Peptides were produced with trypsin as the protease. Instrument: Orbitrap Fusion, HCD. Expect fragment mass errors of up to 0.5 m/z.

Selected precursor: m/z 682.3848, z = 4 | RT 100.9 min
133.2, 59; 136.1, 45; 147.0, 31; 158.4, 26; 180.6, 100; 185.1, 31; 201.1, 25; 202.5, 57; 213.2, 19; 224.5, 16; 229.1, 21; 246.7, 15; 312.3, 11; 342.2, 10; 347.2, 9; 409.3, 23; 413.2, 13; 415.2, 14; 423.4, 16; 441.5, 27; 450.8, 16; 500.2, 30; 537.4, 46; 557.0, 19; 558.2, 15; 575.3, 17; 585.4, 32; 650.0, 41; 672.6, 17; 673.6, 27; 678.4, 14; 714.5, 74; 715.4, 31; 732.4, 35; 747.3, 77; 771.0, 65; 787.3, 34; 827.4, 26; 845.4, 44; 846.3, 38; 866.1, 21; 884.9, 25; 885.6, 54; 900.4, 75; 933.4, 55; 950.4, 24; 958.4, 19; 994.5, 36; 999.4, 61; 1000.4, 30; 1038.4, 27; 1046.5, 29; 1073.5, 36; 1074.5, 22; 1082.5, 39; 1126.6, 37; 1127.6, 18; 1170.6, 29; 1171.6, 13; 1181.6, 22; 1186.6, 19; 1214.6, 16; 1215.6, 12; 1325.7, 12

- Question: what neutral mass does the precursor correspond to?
  2725.510 Da; that is (m/z − 1.00728) times 4.

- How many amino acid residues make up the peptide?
  The peptide has 25 residues.

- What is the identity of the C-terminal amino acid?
  Lysine [K].

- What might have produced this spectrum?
    YGNRGLALLDLIEEGNLGLIRAVEK, confident, 99%

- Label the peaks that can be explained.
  [(136.1, "immonium Y"), (147.0, "y_1"), (423.4, "b_8²⁺"), (537.4, "b_10²⁺"), (557.0, "y_10²⁺"), (650.0, "y_12²⁺"), (714.5, "y_13²⁺"), (732.4, "b_7"), (771.0, "y_14²⁺"), (827.4, "y_15²⁺ or b_8-H2O"), (845.4, "b_8"), (884.9, "y_16²⁺"), (885.6, "y_8"), (950.4, "b_18²⁺"), (958.4, "b_9"), (1073.5, "b_10"), (1074.5, "b_10 M+1"), (1186.6, "b_11")]

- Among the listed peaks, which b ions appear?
  b7, b8, b9, b10, b11 and b18.

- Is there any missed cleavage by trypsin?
  2, on the C-terminal side of R4 and R21.